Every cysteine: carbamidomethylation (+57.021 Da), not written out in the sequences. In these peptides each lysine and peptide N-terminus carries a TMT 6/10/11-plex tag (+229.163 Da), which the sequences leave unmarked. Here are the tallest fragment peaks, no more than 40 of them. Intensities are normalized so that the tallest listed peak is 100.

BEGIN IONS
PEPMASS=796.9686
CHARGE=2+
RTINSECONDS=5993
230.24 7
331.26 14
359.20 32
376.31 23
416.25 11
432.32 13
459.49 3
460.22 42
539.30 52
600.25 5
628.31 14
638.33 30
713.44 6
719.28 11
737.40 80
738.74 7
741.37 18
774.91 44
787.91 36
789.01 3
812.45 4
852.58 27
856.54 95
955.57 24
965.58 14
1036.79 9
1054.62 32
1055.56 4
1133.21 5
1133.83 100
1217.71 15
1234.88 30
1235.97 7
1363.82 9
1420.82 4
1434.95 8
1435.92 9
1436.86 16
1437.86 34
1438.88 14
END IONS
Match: ETPALDVVYK
ID confidence: almost certain, 99%
Precursor mass error: -0.0 ppm
Explained intensity: 79%
Cleavages seen: 8 of 9
Protein's organism: Paratrimastix pyriformis
Neutral mass: 1591.923 Da
Order taken from the database: P3-A4
Annotation:
y1 +K	376.31
y2 +Y	539.30
y3 +V	638.33
y4 +V	737.40
y5 +D	852.58
y6 +L	965.58
y8 +PA	1133.83
y9 +T	1234.88
b1 +E	359.20
b2 +T	460.22
b4 +PA	628.31
b5 +L	741.37
b6 +D	856.54
b7 +V	955.57
b8 +V	1054.62
b9 +Y	1217.71
a1	331.26
a2	432.32
a4	600.25
a5	713.44
y7 or b8-H2O	1036.79
parent-H2O^2	787.91
b8+i	1055.56
y9+i	1235.97

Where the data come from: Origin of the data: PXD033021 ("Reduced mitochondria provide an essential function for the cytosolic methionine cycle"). Taxon: Paratrimastix pyriformis. The sample: material: cells; tmt channels: differential centrifugation subcellular fractions (LOPIT). For digestion, trypsin was used. Note that the data were acquired on Orbitrap Fusion with CID fragmentation. MS2 resolution: low (0.5 m/z tolerance).